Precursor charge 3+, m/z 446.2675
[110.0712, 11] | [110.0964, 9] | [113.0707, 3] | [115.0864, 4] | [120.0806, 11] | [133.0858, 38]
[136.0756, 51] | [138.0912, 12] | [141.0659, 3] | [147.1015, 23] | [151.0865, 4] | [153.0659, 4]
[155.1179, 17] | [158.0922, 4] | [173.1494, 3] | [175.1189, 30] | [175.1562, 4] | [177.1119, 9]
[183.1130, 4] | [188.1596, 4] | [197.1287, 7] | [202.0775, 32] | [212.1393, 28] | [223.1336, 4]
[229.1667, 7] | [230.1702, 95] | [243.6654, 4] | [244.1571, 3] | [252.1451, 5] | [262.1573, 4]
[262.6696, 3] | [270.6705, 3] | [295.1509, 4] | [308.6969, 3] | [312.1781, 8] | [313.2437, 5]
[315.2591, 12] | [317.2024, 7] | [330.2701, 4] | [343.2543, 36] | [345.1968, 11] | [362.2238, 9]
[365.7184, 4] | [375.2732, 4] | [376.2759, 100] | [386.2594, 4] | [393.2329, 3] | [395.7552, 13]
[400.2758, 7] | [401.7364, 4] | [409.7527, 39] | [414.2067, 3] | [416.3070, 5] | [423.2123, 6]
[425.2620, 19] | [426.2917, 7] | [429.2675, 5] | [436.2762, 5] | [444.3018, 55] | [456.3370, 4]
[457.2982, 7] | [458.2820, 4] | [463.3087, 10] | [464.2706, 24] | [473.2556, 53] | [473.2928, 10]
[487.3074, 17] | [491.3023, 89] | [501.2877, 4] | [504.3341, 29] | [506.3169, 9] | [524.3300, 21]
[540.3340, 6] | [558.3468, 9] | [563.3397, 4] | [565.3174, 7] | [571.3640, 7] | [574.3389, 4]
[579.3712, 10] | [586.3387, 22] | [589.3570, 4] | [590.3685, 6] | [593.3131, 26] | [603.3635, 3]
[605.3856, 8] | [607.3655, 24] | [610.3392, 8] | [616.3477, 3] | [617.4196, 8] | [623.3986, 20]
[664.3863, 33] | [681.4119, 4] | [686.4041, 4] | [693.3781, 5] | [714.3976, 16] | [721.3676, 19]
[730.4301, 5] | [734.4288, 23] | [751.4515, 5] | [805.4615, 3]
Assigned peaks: 230.1702 whole tag, 473.2556 b2, 175.1189 y1, 734.4288 y6-NH3, 586.3387 b3, 524.3300 y4, 623.3986 y5, 425.2620 y3, 714.3976 b4, 345.1968 b1, 110.0712 imm(H), 558.3468 a3, 506.3169 y4-H2O, 312.1781 y2, 317.2024 a1, 751.4515 y6, 686.4041 a4, 295.1509 y2-NH3, 158.0922 y1-NH3, 262.6696 y4 2+
Rank 1: [+229.1629]-DQLQVVLHR, high
Mods: a TMT 6/10/11-plex tag on the N-terminus; Calculated monoisotopic mass: 1335.7826 Da; Precursor error: -1.4 ppm; Backbone bonds with an ion: 8 of 8; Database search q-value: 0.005; Observed mass: 1335.781 Da; Stretches of unproven order: none

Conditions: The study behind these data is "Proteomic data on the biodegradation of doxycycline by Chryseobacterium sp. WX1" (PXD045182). The sample is from Chryseobacterium sp. P567. Sample details: strain: WX1; material: cells; time: 24 h; medium: doxycycline degradation medium. Digestion protease: trypsin. Instrument used: Orbitrap Exploris 480. Fragmentation used: HCD.